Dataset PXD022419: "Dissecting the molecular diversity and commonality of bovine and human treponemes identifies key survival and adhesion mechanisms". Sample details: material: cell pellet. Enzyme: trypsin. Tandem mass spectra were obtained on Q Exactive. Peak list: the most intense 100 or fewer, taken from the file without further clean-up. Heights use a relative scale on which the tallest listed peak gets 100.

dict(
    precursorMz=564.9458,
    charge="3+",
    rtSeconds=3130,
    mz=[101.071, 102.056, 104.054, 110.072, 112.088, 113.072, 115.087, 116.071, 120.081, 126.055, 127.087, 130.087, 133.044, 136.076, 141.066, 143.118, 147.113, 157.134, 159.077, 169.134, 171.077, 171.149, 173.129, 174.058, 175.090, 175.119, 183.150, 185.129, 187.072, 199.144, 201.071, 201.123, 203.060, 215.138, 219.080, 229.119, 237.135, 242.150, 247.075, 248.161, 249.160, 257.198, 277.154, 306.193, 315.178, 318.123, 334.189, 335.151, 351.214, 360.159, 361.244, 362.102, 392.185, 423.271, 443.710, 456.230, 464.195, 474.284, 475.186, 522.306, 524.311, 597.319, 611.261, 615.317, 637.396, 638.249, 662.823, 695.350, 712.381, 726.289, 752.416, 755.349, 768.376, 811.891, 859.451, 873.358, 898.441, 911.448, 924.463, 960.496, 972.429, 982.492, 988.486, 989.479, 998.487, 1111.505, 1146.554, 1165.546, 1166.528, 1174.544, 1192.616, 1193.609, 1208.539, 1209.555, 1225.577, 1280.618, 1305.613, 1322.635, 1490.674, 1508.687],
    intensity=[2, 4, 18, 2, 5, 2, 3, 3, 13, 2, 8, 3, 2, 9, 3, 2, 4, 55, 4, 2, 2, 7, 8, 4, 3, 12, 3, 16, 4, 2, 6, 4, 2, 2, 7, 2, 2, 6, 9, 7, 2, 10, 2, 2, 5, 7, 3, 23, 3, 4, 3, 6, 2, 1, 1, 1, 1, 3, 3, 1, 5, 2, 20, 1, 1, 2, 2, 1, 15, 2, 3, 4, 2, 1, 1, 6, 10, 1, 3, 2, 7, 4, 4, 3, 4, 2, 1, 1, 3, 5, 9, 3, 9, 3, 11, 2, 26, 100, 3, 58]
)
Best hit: ALGEPPRVFDFEC[Carbamidomethyl]R (confidence 99%)
Modifications: carbamidomethylation on C13; Molecular formula: C75H113N21O22S; Precursor error: +3.9 ppm; Bond coverage: 11 of 13; From protein: Aminopeptidase (HMPREF9195_01601, A0AA87NSB9); Observed mass: 1691.816 Da; Order not shown by the fragments: A1-L2, P6-R7
Fragment annotation: y1 at 175.119; y2 at 335.151; y3 at 464.195; y4 at 611.261; y5 at 726.289; y6 at 873.358; y7 at 972.429; y9 at 1225.577; y10 at 1322.635; y12 at 1508.687; b2 at 185.129; b3 at 242.150; b11(2+) at 615.317; y2-NH3 at 318.123; y8-NH3 at 1111.505; y10-NH3 at 1305.613; a2 at 157.134; internal-GE-CO at 159.077; internal-GE at 187.072; internal-PPR at 351.214; internal-PPRVFD at 712.381; E immonium at 102.056; R-NH3 immonium at 112.088; F immonium at 120.081; C(cam) immonium at 133.044
Looks chimeric with: MDMDLYITK (2+), giving y1 at 147.113; b2 at 247.075; y2 at 248.161; y3 at 361.244; y4 at 524.311; y5 at 637.396; y6 at 752.416; y8 at 998.487